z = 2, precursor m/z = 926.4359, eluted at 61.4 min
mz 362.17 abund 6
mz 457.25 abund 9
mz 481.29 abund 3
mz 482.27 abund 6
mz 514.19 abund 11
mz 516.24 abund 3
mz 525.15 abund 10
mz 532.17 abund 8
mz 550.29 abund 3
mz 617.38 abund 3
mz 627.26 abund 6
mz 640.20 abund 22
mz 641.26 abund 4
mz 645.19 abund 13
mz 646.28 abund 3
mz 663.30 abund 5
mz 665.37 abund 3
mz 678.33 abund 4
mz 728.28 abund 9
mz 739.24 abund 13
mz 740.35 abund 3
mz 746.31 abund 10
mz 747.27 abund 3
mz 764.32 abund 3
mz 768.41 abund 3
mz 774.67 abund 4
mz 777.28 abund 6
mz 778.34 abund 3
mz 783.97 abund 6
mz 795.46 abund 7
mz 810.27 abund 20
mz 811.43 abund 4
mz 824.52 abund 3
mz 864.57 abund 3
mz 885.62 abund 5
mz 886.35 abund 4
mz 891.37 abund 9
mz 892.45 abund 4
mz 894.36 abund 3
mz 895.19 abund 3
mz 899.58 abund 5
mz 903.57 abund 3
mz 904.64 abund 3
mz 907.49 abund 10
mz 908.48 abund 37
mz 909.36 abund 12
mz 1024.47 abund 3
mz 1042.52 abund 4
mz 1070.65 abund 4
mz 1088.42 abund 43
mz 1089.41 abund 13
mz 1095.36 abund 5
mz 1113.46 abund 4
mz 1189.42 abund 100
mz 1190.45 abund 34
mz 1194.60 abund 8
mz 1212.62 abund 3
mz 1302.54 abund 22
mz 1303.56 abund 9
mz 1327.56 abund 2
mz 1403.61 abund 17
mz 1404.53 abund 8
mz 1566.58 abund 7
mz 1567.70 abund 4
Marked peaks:
362.17  y4
525.15  y5
640.20  y6
739.24  y7
810.27  y8
1088.42  y10
1189.42  y11
1302.54  y12
1403.61  y13
1566.58  y14
783.97  y14++
550.29  b5
663.30  b6
764.32  b7
1113.46  b10
1212.62  b11
1327.56  b12
532.17  b5-H2O
645.19  b6-H2O
746.31  b7-H2O
1024.47  b9-H2O
1095.36  b10-H2O
1194.60  b11-H2O
641.26  y6 13C
646.28  b6-H2O 13C
740.35  y7 13C
811.43  y8 13C
1089.41  y10 13C
1190.45  y11 13C
1303.56  y12 13C
1404.53  y13 13C
1567.70  y14 13C
Interpretation: EGVYTITYDAVDYTGGK (near certain, 99%)
Mods: none | Formula: C83H122N18O30 | Calculated monoisotopic mass: 1850.8574 Da | Explained intensity: 68% | Bond coverage: 10 of 16 | Measured neutral mass: 1850.857 Da

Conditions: Proteins were subjected to digestion with trypsin. MS2 spectra: CID, acquired on LTQ Orbitrap Velos. The fragment scans are low resolution (about ±0.5 m/z).